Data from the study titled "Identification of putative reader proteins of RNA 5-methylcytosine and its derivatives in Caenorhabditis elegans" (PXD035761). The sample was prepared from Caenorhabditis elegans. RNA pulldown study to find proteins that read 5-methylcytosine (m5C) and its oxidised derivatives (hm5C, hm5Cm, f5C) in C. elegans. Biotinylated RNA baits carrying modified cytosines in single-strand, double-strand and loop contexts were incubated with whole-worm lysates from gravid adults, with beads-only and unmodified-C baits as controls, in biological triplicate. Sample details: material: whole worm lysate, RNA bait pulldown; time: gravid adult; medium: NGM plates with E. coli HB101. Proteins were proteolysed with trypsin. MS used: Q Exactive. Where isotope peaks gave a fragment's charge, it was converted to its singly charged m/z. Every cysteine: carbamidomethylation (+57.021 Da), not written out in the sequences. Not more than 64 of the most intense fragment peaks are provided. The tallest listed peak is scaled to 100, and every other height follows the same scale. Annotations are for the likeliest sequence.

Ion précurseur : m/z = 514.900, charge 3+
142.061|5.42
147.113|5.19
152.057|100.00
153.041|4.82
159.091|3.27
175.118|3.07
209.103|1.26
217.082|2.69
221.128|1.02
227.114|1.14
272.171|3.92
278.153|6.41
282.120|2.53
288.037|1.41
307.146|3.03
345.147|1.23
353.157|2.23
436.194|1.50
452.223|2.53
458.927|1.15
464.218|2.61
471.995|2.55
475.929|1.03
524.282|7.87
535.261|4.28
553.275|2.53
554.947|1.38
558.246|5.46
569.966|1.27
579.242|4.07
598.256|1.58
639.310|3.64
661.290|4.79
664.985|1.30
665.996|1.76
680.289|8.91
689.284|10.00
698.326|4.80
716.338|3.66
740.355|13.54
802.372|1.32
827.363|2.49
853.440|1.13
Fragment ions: 147.113 = y1; 278.153 = y2; 464.218 = y4; 579.242 = y5; 680.289 = y6; 827.363 = y7; 282.120 = b3; 353.157 = b4; 452.223 = b5; 553.275 = b6; 716.338 = b7; 535.261 = b6-H2O; 698.326 = b7-H2O
Possible peptides:
1. SGHAVTYFTDADMK, 0.99
Mods: none
Matched intensity: 21%
Organism: Caenorhabditis elegans